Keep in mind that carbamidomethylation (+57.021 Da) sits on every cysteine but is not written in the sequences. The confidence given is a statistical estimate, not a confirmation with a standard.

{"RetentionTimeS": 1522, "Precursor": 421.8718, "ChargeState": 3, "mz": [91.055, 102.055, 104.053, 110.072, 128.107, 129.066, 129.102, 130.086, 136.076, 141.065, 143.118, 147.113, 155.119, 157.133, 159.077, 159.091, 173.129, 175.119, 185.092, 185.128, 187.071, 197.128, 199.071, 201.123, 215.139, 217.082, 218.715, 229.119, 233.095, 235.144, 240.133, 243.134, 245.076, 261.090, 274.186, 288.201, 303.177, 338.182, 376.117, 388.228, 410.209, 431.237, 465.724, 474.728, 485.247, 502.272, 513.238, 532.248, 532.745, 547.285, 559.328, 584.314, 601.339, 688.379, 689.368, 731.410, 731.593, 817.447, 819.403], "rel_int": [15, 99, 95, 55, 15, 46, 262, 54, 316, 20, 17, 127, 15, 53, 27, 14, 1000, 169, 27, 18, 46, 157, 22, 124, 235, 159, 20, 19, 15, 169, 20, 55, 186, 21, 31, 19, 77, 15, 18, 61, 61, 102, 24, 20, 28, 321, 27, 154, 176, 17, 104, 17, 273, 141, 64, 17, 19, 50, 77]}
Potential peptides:
#1 SLDEMEKQQR (99%)
Elemental formula: C50H86N16O20S | Theoretical neutral mass: 1262.5925 Da | Matched intensity: 44% | Backbone bonds with an ion: 8 of 9 | Source protein: Splicing factor, proline- and glutamine-rich (SFPQ, P23246) | Residues: 496-505 | Taxon: Homo sapiens | Measured neutral mass: 1262.594 Da | Residues whose order the peaks leave open: S1-L2
Ion assignments:
* 102.055 = Imm-E
* 104.053 = Imm-M
* 173.129 = a2
* 175.119 = y1
* 201.123 = b2
* 303.177 = y2
* 376.117 = internal DEM
* 410.209 = y6(2+)
* 431.237 = y3
* 465.724 = y7-18(2+)
* 474.728 = y7(2+)
* 532.248 = y8(2+)
* 532.745 = y8(2+) 13C
* 559.328 = y4
* 688.379 = y5
* 819.403 = y6

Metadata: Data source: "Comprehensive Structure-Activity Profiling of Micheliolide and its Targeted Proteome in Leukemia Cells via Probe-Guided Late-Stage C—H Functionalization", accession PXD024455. The origin of the sample is Homo sapiens. Experimental condition: strain: M9-ENL1; material: cell lysate; extract: neutravidin pull-down with biotinylated micheliolide probe. The digesting enzyme was trypsin. The instrument in this experiment was Q Exactive Plus; ions were fragmented by HCD.